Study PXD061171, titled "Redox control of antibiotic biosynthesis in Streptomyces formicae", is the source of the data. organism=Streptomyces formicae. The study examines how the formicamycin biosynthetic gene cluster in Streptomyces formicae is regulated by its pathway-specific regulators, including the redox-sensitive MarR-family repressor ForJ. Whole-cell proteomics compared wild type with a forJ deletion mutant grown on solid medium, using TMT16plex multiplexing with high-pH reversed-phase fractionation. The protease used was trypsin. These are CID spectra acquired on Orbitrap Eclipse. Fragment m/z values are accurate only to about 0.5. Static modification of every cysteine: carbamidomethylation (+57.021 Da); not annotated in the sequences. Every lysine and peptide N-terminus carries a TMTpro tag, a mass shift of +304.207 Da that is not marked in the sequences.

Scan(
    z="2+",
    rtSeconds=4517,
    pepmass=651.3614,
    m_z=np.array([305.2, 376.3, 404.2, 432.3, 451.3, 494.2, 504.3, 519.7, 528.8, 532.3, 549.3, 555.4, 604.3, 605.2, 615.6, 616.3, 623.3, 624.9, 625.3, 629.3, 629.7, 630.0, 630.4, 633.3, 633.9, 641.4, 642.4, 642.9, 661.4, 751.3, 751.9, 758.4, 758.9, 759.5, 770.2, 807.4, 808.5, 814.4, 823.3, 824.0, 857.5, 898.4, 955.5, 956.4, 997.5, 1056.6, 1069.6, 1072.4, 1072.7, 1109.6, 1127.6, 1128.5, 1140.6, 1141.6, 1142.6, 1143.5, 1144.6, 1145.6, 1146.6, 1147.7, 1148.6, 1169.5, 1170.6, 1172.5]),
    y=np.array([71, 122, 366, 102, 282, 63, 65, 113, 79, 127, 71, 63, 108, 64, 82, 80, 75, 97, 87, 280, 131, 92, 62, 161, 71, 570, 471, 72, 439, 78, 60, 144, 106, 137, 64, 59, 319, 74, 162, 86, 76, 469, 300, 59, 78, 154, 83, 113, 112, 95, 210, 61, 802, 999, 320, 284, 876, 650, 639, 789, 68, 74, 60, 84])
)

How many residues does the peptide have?
8 residues in total.

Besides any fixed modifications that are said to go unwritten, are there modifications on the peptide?
Negative.

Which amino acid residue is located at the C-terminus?
Arginine, written R.

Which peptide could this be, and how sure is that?
1. VQEFFTAR (confidence 0.99)

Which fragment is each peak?
- 494.2: y4+
- 641.4: y5+
- 898.4: y7+
- 404.2: b1+
- 532.3: b2+
- 661.4: b3+
- 808.5: b4+
- 955.5: b5+
- 1056.6: b6+
- 1127.6: b7+
- 623.3: y5-H2O+
- 1109.6: b7-H2O+
- 376.3: a1+
- 504.3: a2+
- 633.3: a3+
- 956.4: b5+ isotope
- 1128.5: b7+ isotope

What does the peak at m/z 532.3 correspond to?
The annotation at m/z 532.3 is b2+, which stands for the first 2 residues (VQ), charge 1+.

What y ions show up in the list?
y4, y5 and y7.